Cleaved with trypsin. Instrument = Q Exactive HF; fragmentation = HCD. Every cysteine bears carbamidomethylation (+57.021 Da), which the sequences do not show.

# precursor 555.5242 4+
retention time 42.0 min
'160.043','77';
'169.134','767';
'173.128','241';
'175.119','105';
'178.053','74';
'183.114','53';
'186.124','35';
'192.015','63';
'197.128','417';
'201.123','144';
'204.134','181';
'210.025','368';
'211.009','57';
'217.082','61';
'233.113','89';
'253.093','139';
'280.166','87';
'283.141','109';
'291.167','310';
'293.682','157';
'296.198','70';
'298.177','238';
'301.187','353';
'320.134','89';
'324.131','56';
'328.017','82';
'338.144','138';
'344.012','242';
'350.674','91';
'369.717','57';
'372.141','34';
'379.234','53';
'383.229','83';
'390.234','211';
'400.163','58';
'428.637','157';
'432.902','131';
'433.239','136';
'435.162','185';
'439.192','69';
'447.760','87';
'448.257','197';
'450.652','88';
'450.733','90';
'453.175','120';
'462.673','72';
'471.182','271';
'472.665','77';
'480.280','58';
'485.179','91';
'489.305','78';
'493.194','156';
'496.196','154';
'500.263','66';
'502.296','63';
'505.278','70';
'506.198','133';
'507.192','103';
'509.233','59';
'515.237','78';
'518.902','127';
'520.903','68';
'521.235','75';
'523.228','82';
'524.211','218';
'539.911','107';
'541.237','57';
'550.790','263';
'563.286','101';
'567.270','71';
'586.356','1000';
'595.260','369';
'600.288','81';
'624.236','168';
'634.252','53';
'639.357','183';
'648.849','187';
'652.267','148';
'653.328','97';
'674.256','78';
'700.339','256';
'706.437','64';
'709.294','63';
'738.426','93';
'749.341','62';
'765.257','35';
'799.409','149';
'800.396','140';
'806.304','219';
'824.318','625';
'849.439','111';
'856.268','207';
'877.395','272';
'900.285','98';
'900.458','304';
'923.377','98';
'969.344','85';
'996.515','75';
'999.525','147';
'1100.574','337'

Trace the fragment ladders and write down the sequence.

Charge 4+ and m/z 555.5242 put the neutral mass of the precursor at 2218.068 Da.

y series from the C-terminal end, starting value H2O + H+ (19.018):
y2 204.134: +185.116 = a gap that could be G + K
y3 301.187: +97.053 = P
y4 448.257: +147.070 = F
y5 563.286: +115.029 = D
y6 700.339: +137.053 = H
y7 799.409: +99.070 = V
y8 900.458: +101.049 = T
y9 999.525: +99.067 = V
y10 1100.574: +101.049 = T
The last y ion falls 1118.50 short of MH+, which corresponds to an unassigned stretch

b series, reading in from the N-terminus, initial value a proton (1.007):
b? 338.144: +337.137 = an unassigned stretch
b? 453.175: +115.031 = D
b? 524.211: +71.036 = A
b? 652.267: +128.056 = Q
b? 709.294: +57.027 = G
b? 824.318: +115.024 = D
b? 923.377: +99.059 = V

b 923.377 plus y 1100.574 differs from the neutral mass plus two protons by 196.13 = a gap that could be P + V

Sequence with mass gaps: <gap 337.137>DAQGDV<gap 196.13>TVTVHDFP<gap 185.116>.

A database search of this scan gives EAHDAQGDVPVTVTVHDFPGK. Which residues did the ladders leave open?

- EAH: calculated 337.139, observed 337.137
- PV: calculated 196.121, observed 196.13
- GK: calculated 185.116, observed 185.116
Calculated mass 2218.065 Da; observed 2218.068 Da.

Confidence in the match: 99%
Assigned peaks:
  824.318 b8
  301.187 y3
  1100.574 y10
  900.458 y8
  550.790 y10^2
  700.339 y6
  298.177 internal-PVT
  806.304 b8-18
  524.211 b5
  448.257 y4
  648.849 y12^2
  435.162 b4-18
  204.134 y2
  799.409 y7
  652.267 b6
  999.525 y9
  338.144 b3
  433.239 y12^3 M+1
  506.198 b5-18
  432.902 y12^3
  453.175 b4
  563.286 y5
  923.377 b9
  350.674 y6^2
  450.733 y8^2
  320.134 b3-18
  280.166 internal-PVT-18
  296.198 internal-VPV
  500.263 y9^2
  709.294 b7
  400.163 internal-HDF
  324.131 internal-AHD
  634.252 b6-18
  186.124 y2-18